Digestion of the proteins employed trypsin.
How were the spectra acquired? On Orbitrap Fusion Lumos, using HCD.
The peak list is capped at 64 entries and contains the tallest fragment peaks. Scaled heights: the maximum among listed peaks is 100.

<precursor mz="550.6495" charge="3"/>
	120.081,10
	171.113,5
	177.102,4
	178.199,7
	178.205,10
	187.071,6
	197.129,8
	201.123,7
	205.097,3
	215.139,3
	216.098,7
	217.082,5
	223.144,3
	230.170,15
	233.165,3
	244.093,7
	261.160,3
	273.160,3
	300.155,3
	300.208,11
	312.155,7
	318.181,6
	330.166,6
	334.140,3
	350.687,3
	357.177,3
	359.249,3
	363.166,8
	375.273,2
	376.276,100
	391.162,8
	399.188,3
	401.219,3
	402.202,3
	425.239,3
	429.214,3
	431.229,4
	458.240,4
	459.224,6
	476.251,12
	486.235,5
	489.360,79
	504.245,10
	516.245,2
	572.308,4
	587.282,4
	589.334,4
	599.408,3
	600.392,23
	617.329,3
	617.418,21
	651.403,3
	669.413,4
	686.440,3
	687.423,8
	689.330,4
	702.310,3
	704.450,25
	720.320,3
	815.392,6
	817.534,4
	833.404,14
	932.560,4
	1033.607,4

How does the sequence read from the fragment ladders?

Precursor m/z = 550.6495, charge = 3+, neutral mass = 1648.927 Da.

The y-ion series, read from the C-terminus, with a start of 19.018 (water plus a proton):
y1 376.276: +357.258 = K(+229.16)
y2 489.360: +113.084 = L/I
y3 617.418: +128.058 = Q
y4 704.450: +87.032 = S
y5 817.534: +113.084 = L/I
y6 932.560: +115.026 = D
y7 1033.607: +101.047 = T
Gap between the last y ion and the whole peptide (MH+): 616.33 = unidentified residues

Stepping through the b ions from the N-terminus, beginning from a proton (1.007):
b2 171.113: +170.106 = tentatively A + V, or G + L/I, order unknown
b3 300.155: +129.042 = E
b4 357.177: +57.022 = G
b5 504.245: +147.068 = F
b6 617.329: +113.084 = L/I
b8 833.404: +216.075 = tentatively D + T, or E + S, order unknown

These singly charged ions give only part of the sequence: (170.106 Da)EGFLTDLSQLK[TMT6plex]. L stands for leucine or isoleucine, which have the same mass.

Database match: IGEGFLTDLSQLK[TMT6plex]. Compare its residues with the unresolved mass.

IG weighs 170.106, for the gap of 170.106.
The whole peptide comes to 1648.924 Da, against 1648.927 measured.

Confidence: 0.99
Fragment matches: 376.276 [y1], 489.360 [y2], 617.418 [y3], 704.450 [y4], 817.534 [y5], 932.560 [y6], 1033.607 [y7], 171.113 [b2], 300.155 [b3], 357.177 [b4], 504.245 [b5], 617.329 [b6], 833.404 [b8], 359.249 [y1-NH3], 599.408 [y3-H2O], 600.392 [y3-NH3], 686.440 [y4-H2O], 687.423 [y4-NH3], 486.235 [b5-H2O], 815.392 [b8-H2O], 476.251 [a5], 589.334 [a6], 177.102 [internal GF-CO], 187.071 [internal GE], 197.129 [internal LT-H2O], 201.123 [internal LS], 205.097 [internal GF], 215.139 [internal LT], 216.098 [internal SQ], 217.082 [internal TD], 233.165 [internal FL-CO], 244.093 [internal GEG], 261.160 [internal FL], 312.155 [internal LTD-H2O], 318.181 [internal GFL], 330.166 [internal LTD], 334.140 [internal EGF], 391.162 [internal GEGF], 120.081 [imm. F], 230.170 [cleaved tag]